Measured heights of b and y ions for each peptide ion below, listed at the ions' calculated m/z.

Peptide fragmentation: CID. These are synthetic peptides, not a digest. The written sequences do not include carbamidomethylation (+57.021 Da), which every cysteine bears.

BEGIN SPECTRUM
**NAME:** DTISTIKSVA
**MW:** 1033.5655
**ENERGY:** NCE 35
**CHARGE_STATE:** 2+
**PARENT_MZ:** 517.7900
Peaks
#1 (189.123 12) (y2)
#2 (217.082 14) (b2)
#3 (276.155 10) (y3)
#4 (330.166 18) (b3)
#5 (380.216 4) (b7^2)
#6 (404.250 40) (y4)
#7 (409.753 18) (y8^2)
#8 (417.198 20) (b4)
#9 (423.732 6) (b8^2)
#10 (460.277 10) (y9^2)
#11 (473.266 90) (b9^2)
#12 (618.382 30) (y6)
#13 (631.330 18) (b6)
#14 (705.414 100) (y7)
#15 (759.425 12) (b7)
#16 (818.498 28) (y8)
#17 (846.457 30) (b8)
#18 (945.525 40) (b9)
END SPECTRUM

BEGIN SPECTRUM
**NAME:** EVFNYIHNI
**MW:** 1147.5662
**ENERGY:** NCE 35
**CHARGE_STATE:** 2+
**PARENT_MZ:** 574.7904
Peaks
#1 (229.118 14) (b2)
#2 (246.145 4) (y2)
#3 (330.179 8) (y5^2)
#4 (376.187 8) (b3)
#5 (383.204 69) (y3)
#6 (387.201 8) (y6^2)
#7 (452.222 39) (b7^2)
#8 (460.735 100) (y7^2)
#9 (490.230 8) (b4)
#10 (496.288 88) (y4)
#11 (509.243 43) (b8^2)
#12 (510.269 16) (y8^2)
#13 (653.293 16) (b5)
#14 (659.351 49) (y5)
#15 (766.377 10) (b6)
#16 (773.394 33) (y6)
#17 (903.436 10) (b7)
#18 (920.462 49) (y7)
#19 (1017.479 6) (b8)
END SPECTRUM

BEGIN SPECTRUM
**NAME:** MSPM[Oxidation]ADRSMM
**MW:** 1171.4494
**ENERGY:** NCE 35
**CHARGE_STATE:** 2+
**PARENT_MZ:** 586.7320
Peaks
#1 (219.080 1) (b2)
#2 (403.170 2) (b7^2)
#3 (477.696 100) (y8^2)
#4 (512.206 8) (b9^2)
#5 (521.212 4) (y9^2)
#6 (710.296 1) (y6)
#7 (892.365 1) (b8)
#8 (954.384 5) (y8)
#9 (1023.406 2) (b9)
END SPECTRUM

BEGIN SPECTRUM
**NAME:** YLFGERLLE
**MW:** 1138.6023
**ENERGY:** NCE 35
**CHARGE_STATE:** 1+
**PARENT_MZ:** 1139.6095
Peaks
#1 (374.229 2) (y3)
#2 (424.223 3) (b3)
#3 (481.245 1) (b4)
#4 (530.330 41) (y4)
#5 (610.287 4) (b5)
#6 (659.372 5) (y5)
#7 (716.394 12) (y6)
#8 (766.388 92) (b6)
#9 (863.462 20) (y7)
#10 (879.472 40) (b7)
#11 (976.546 3) (y8)
#12 (992.556 100) (b8)
END SPECTRUM